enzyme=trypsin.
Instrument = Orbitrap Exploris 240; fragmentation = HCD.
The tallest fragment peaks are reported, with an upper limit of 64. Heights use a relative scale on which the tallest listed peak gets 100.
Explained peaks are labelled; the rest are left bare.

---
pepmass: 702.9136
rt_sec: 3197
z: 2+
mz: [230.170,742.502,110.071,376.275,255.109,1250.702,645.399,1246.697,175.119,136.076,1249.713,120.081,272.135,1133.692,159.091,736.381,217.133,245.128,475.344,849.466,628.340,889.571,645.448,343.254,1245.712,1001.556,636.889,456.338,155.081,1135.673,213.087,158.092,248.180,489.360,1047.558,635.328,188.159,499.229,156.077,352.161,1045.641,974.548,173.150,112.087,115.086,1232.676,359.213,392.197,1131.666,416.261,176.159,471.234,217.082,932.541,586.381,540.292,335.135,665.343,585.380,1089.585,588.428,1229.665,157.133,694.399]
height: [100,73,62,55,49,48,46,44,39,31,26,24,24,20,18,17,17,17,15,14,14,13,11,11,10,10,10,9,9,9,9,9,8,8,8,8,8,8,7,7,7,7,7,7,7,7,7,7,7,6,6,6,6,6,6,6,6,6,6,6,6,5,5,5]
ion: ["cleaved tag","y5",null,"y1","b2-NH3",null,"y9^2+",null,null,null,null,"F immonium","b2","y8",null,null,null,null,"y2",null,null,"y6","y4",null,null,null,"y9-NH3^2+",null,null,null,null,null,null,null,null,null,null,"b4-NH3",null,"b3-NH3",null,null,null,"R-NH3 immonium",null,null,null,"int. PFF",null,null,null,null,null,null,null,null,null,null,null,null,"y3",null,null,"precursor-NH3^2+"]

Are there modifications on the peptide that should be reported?
Yes, it carries a TMT 6/10/11-plex tag on K10.

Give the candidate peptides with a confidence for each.
DRPFFPGLVK[+229.1629]
Confidence in the match: almost certain, 99%